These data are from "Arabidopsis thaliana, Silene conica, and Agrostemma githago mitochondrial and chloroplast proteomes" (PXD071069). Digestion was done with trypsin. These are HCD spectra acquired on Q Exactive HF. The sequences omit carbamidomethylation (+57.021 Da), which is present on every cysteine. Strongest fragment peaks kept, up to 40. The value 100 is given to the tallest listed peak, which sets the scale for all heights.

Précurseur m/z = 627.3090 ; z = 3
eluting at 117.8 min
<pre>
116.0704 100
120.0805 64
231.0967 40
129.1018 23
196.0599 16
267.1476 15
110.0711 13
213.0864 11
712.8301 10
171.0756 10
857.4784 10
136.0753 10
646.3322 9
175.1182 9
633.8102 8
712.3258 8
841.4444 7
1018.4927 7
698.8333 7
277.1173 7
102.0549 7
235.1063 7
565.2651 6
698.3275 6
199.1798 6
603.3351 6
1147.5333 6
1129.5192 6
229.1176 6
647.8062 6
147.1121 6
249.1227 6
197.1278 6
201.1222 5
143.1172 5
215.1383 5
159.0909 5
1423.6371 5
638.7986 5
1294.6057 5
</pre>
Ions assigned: {"imm. E": 102.0549, "imm. H": 110.0711, "y(1)": 116.0704, "imm. F": 120.0805, "int ID-CO": 201.1222, "y(2)-H2O": 213.0864, "int ID": 229.1176, "y(2)": 231.0967, "int FT": 249.1227, "a(2)": 267.1476, "int EF": 277.1173, "b(9)-H2O^2": 565.2651, "b(10)-H2O^2": 638.7986, "b(5)": 646.3322, "b(10)^2": 647.8062, "b(11)^2": 712.3258, "b(11)^2 13C": 712.8301, "b(8)": 1018.4927, "b(9)-H2O": 1129.5192, "b(9)": 1147.5333, "b(10)": 1294.6057, "b(11)": 1423.6371}
Top hit: FFTHLKEDEFELIDP
Assignment confidence: almost certain, 99%
Modified residues: none | Chemical formula: C89H126N18O27 | Calculated mass: 1878.9040 Da | Error: +0.6 ppm | Share of listed intensity explained: 70% | Neutral mass: 1878.905 Da | Order not shown by the fragments: F1-L5, K6-D8